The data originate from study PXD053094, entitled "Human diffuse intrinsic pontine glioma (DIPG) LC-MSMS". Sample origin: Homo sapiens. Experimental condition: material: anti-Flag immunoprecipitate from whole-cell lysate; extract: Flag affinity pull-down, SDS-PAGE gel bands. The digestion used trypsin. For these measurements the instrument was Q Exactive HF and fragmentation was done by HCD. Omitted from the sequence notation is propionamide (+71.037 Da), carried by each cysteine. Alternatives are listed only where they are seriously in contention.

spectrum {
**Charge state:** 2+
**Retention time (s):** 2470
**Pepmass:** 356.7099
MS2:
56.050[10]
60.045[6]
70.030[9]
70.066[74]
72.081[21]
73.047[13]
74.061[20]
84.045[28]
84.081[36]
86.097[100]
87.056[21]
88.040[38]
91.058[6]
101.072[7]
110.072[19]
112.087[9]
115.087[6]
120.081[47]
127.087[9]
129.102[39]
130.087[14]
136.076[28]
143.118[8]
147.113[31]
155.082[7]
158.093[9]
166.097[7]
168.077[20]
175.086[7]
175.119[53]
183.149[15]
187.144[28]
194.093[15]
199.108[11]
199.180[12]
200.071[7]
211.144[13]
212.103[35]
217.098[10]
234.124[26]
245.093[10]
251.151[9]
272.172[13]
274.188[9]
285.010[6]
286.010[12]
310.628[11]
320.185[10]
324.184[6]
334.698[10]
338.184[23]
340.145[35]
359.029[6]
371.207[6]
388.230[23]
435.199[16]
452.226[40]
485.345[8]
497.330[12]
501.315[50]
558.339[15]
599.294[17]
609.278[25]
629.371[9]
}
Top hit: T(-18.01)AGINVR, 0.90
Modified residues: dehydration on T1
Formula: C30H53N11O9
Calculated monoisotopic mass: 711.4028 Da
Precursor mass error: +3.5 ppm
Bonds covered: 6 of 6
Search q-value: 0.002
Taxon: Homo sapiens
Precursor neutral mass: 711.405 Da
Residues the ladder does not order: none
Fragment ions: 56.05 a1, 72.08 imm. V, 86.10 imm. L/I, 87.06 imm. N, 112.09 imm. R-NH3, 127.09 a2, 155.08 b2, 158.09 y1-NH3, 175.12 y1, 194.09 b3-H2O, 212.10 b3, 274.19 y2, 371.21 y3-NH3, 388.23 y3, 501.32 y4, 558.34 y5, 629.37 y6